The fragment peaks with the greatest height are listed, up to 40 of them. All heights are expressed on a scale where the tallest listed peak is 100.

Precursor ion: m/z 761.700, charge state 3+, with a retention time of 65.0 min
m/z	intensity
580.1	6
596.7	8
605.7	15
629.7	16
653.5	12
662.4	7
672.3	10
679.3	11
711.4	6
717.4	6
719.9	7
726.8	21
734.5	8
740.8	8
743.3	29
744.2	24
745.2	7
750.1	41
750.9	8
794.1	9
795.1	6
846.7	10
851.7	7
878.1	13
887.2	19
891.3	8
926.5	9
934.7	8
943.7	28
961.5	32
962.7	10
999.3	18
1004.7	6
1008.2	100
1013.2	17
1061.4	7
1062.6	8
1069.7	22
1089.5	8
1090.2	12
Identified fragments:
926.5,y7
1062.6,b9
580.1,b10^2+
629.7,b11^2+
743.3,b13^2+
794.1,b14^2+
887.2,b15^2+
943.7,b16^2+
1008.2,b17^2+
1089.5,b18^2+
734.5,b13-18^2+
878.1,b15-18^2+
934.7,b16-18^2+
679.3,b12^2+ or y5-18
Candidate peptides:
1) M[Oxidation]IENTAKEEPVVQTWLEYS | 99%
Formula: C101H155N23O35S; Calculated monoisotopic mass: 2282.0777 Da; Order not fixed by the main ion series: M1-E9

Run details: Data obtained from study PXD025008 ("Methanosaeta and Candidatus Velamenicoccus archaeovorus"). Recorded for this sample: run type: fraction series; organism: Methanosaeta and Candidatus Velamenicoccus archaeovorus (enrichment culture); material: cells; medium: methanogenic medium with limonene as carbon source; extract: 10 000 S pellet (10kS cells); fraction: gel slice 01. Proteolysis: trypsin. Fragmentation: CID; instrument: LTQ Orbitrap Velos. Low-resolution MS/MS; allow 0.5 m/z on fragment masses.